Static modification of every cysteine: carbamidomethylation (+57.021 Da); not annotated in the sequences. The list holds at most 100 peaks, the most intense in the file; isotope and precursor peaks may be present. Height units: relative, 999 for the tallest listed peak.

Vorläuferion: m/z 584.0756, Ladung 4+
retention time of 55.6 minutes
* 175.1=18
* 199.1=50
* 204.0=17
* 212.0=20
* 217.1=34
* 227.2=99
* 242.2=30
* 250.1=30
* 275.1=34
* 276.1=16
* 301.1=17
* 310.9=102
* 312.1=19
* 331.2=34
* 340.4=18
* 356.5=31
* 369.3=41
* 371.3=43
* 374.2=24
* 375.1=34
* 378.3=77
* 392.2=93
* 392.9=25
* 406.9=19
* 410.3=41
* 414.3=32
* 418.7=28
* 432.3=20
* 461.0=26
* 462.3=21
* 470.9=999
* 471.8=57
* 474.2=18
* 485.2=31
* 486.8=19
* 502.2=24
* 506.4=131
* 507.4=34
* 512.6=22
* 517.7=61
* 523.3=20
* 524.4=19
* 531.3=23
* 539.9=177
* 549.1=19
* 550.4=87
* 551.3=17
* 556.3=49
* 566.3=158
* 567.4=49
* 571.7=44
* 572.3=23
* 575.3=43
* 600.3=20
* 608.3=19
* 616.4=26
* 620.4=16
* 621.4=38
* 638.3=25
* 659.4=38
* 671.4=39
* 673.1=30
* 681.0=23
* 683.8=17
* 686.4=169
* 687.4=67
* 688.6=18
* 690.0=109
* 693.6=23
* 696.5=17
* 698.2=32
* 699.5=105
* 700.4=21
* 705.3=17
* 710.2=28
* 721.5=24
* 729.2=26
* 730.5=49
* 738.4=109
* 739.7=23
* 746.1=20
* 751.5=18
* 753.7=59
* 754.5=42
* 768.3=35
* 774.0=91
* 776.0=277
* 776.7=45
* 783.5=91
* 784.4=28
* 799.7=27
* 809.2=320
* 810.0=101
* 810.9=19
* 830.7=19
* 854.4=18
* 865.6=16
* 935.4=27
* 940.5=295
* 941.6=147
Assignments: y(14)++ (776.0) | y(6) (686.4) | b(4) (506.4) | b(12)++ (699.5) | b(5)++ (310.9) | b(6)++ (392.2) | b(6) (783.5) | b(14)+++ (550.4) | y(6) M+1 (687.4) | b(3) (369.3) | b(4) M+1 (507.4) | b(6) M+1 (784.4)
ID: RLVHNYPLLSGFHLPVDVEK (high, 99%)
Modified residues: none; Chemical formula: C109H169N29O28; Calculated mass: 2332.2692 Da; Precursor error: +1.8 ppm; Share of listed intensity explained: 20%; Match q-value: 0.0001; Precursor neutral mass: 2332.273 Da; Stretches of unproven order: R1-V3, P7-F12, H13-L14, P15-K20

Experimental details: organism=Cutibacterium granulosum DSM 20700. Digestion: trypsin. MS instrument: Orbitrap Fusion Lumos | fragmentation: CID. Fragments were measured at unit resolution, so match them within 0.5 m/z.